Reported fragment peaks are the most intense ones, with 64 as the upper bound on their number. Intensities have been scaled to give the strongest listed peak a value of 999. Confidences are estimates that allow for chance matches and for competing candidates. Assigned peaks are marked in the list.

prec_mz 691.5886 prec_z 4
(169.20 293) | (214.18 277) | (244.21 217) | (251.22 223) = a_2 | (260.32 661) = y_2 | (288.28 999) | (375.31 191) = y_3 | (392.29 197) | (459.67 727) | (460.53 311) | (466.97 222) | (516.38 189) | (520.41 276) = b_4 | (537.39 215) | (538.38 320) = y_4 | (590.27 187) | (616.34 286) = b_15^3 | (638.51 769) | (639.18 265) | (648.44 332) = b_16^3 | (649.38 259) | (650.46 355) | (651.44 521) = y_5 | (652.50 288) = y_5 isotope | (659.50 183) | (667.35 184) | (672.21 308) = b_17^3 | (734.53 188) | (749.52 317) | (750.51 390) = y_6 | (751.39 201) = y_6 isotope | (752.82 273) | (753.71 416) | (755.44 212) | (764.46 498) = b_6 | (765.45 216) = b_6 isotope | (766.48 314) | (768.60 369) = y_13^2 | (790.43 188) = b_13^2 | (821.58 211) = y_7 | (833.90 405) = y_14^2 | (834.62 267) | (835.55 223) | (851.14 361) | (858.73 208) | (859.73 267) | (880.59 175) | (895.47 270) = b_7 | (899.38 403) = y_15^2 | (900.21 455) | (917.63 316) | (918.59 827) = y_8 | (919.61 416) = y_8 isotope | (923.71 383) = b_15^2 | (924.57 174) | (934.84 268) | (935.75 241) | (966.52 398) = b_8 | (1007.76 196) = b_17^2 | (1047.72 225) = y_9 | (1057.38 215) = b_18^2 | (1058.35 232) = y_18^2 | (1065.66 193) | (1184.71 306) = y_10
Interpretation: YDKIEDMAMMTHLHEPAVLYN(deam)LK
Assignment confidence: fairly high
Modifications: deamidation on N21; Formula: C123H191N29O37S3; Cleavages seen: 16 of 22; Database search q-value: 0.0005; Order taken from the database: Y1-I4, T11-L13, L22-K23

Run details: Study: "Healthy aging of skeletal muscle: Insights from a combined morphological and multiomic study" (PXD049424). This sample is of Homo sapiens origin. Sample details: material: skeletal muscle biopsy; clinical group: healthy (no neuromuscular disorder); extract: whole tissue protein lysate, tryptic digest. Proteolytic enzyme: trypsin. Fragmentation was carried out by HCD, with Orbitrap Fusion Lumos as the instrument. Fragment m/z values are accurate only to about 0.5.